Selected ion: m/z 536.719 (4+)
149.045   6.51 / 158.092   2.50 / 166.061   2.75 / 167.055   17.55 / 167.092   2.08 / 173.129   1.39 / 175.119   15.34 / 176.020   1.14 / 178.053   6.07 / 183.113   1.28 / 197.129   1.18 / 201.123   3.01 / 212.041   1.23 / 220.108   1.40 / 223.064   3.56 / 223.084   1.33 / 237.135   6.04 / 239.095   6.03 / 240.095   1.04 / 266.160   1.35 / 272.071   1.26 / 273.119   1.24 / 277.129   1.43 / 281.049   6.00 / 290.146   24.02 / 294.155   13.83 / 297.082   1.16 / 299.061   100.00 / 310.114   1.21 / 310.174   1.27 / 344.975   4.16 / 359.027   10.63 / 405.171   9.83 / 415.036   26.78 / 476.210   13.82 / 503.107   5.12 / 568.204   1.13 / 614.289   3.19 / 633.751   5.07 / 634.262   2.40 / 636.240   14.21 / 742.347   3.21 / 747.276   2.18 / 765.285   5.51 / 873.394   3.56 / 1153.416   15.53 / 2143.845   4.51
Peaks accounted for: [(175.12, "y1 +R"), (290.15, "y2 +D"), (405.17, "y3 +D"), (476.21, "y4 +A"), (636.24, "y5 +C[Carbamidomethyl]"), (765.29, "y6 +E"), (294.16, "b2 +[Carbamidomethyl]-VH"), (1153.42, "b9"), (633.75, "b10^2+ +L"), (158.09, "y1-NH3"), (273.12, "y2-NH3"), (310.11, "y5-NH3^2+"), (747.28, "y6-H2O"), (568.20, "b9-H2O^2+"), (266.16, "a2"), (2143.85, "precursor")]
Proposed sequence: [Carbamidomethyl]-VHTEC[Carbamidomethyl]C[Carbamidomethyl]HGDLLEC[Carbamidomethyl]ADDR 30%; VH[Carbamidomethyl]TEC[Carbamidomethyl]C[Carbamidomethyl]HGDLLEC[Carbamidomethyl]ADDR 25%; VHTEC[Carbamidomethyl]C[Carbamidomethyl]H[Carbamidomethyl]GDLLEC[Carbamidomethyl]ADDR 15%

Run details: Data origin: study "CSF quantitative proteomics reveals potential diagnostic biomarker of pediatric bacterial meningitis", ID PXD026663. The biological source of the sample is Homo sapiens. The sample: material: cerebrospinal fluid. The digest was prepared with trypsin. Source instrument: Q Exactive. The peak lists were processed by MaxQuant, which moves fragments of known charge to their 1+ m/z.